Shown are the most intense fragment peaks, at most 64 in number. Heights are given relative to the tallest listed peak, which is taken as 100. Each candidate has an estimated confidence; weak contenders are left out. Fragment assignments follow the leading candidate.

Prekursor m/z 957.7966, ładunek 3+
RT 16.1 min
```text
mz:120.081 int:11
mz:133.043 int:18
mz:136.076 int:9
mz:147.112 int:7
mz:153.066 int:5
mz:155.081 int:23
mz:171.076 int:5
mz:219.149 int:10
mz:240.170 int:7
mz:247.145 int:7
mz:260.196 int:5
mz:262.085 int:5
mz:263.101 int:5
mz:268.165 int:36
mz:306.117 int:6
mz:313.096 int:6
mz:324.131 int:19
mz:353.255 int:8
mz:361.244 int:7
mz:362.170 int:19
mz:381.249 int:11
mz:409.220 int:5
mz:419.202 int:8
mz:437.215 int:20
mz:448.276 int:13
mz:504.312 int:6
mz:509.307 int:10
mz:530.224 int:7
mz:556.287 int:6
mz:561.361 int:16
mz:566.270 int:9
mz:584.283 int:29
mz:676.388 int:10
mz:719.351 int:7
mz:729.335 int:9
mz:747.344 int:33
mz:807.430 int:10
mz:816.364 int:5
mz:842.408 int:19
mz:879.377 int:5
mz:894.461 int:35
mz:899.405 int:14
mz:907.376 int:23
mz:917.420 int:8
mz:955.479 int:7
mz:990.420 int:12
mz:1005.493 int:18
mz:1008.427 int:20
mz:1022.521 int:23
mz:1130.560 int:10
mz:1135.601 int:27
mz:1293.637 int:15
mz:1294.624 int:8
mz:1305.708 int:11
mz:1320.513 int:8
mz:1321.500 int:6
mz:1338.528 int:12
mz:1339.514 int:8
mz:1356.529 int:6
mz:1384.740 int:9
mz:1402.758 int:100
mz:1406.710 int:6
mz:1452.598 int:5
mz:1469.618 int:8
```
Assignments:
* 147.112 = y1
* 260.196 = y2
* 361.244 = y3
* 448.276 = y4
* 561.361 = y5
* 676.388 = y6
* 807.430 = y7
* 894.461 = y8
* 1022.521 = y9
* 1135.601 = y10
* 1305.708 = y12
* 1402.758 = y13
* 324.131 = b3
* 437.215 = b4
* 584.283 = b5
* 747.344 = b6
* 907.376 = b7
* 1008.427 = b8
* 1356.529 = b11
* 1469.618 = b12
* 1005.493 = y9-NH3
* 1384.740 = y13-H2O
* 306.117 = b3-H2O
* 419.202 = b4-H2O
* 566.270 = b5-H2O
* 729.335 = b6-H2O
* 990.420 = b8-H2O
* 1338.528 = b11-H2O
* 409.220 = a4
* 556.287 = a5
* 719.351 = a6
* 879.377 = a7
* 155.081 = internal PG
* 262.085 = internal C[Carbamidomethyl]T
* 268.165 = internal LPG
* 381.249 = internal LPGL
* 509.307 = internal PGLLQ
* 120.081 = imm. F
* 133.043 = imm. C(cam)
* 136.076 = imm. Y
Plausible peptides: {"EGHLFYC[Carbamidomethyl]TC[Carbamidomethyl]STLPGLLQSMDLSTLK": "firm"}
Theoretical neutral mass: 2870.3653 Da
Precursor mass error: +0.9 ppm
Intensity explained: 76%
Bond coverage: 19 of 24
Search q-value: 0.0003
Observed mass: 2870.368 Da
Residues the ladder does not order: E1-H3, C9-T11, G14-L15

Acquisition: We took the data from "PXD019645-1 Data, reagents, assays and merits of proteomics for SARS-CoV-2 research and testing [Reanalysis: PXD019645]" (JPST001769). The protease used was trypsin. MS/MS acquired on Orbitrap Fusion Lumos.